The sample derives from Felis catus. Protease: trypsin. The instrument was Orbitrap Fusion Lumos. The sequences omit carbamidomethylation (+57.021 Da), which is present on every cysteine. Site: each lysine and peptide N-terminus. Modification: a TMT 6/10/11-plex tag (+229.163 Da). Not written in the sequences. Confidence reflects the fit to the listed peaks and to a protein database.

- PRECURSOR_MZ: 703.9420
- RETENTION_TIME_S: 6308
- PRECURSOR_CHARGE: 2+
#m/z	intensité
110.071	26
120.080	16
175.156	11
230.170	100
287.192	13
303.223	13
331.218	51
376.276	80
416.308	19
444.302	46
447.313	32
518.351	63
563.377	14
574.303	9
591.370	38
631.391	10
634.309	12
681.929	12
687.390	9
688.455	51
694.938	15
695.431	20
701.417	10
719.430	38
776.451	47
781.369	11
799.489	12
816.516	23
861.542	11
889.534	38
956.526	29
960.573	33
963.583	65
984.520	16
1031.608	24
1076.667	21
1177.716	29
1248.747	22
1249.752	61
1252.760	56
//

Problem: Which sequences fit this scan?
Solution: TIFQGIAAK 99%

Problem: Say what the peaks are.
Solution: tag ion = 230.170 | y1 = 376.276 | y7 = 963.583 | y3 = 518.351 | y5 = 688.455 | b1 = 331.218 | b5 = 776.451 | b2 = 444.302 | b6 = 889.534 | b3 = 591.370 | b4 = 719.430 | b7 = 960.573 | y2 = 447.313 | b8 = 1031.608 | y6 = 816.516 | y8 = 1076.667 | precursor-NH3²⁺ = 695.431 | a2 = 416.308 | imm(F) = 120.080 | precursor-H2O²⁺ = 694.938 | a3 = 563.377 | a1 = 303.223 | y6-NH3 = 799.489 | a6 = 861.542 | b4-H2O = 701.417

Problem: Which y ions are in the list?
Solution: y1, y2, y3, y5, y6, y7 and y8.

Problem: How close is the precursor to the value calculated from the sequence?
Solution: That is an error of -0.3 ppm, since the calculated m/z is 703.9422.